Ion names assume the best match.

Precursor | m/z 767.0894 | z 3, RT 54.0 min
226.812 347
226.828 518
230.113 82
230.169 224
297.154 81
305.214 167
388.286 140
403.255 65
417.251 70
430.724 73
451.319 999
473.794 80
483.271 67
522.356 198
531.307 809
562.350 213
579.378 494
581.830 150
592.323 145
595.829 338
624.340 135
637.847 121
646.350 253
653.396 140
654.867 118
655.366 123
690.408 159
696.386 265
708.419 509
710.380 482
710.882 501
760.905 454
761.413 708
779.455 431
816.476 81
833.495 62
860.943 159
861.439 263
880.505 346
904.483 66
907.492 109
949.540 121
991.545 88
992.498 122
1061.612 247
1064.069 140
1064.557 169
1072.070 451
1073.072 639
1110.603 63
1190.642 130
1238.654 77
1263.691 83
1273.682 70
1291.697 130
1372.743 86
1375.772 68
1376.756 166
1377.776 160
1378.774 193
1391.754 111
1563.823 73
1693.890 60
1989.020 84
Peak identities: 451.32 [y1] | 531.31 [b6 2+] | 761.41 [precursor-NH3 3+] | 708.42 [y3] | 710.88 [b9 2+ isotope] | 579.38 [y2] | 710.38 [b9 2+] | 760.91 [b10 2+] | 779.46 [y4] | 880.51 [y5] | 595.83 [b7 2+] | 861.44 [b12 2+ isotope] | 646.35 [b8 2+] | 1061.61 [b6] | 562.35 [y2-NH3] | 305.21 [whole tag] | 690.41 [y3-H2O] | 860.94 [b12 2+] | 1190.64 [b7] | 1291.70 [b8] | 991.55 [y6-NH3] | 230.11 [int TQ] | 816.48 [b4-NH3] | 473.79 [b5 2+] | 1238.65 [y8] | 417.25 [b4 2+] | 1273.68 [b8-H2O] | 833.50 [b4]
Best match: (+304.21)-RQLMLDETQTAEQK(+304.21)
Certainty: near certain
Mods: a TMTpro tag on the N-terminus and a TMTpro tag on K14
Molecular formula: C85[13C]14H169N23[15N]4O32S
Precursor error: -1.5 ppm
Explained intensity: 59%
Bonds covered: 10 of 13
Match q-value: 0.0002
Measured neutral mass: 2298.246 Da
Residues the ladder does not order: R1-M4

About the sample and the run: Digestion enzyme: trypsin. The data come from Orbitrap Fusion Lumos.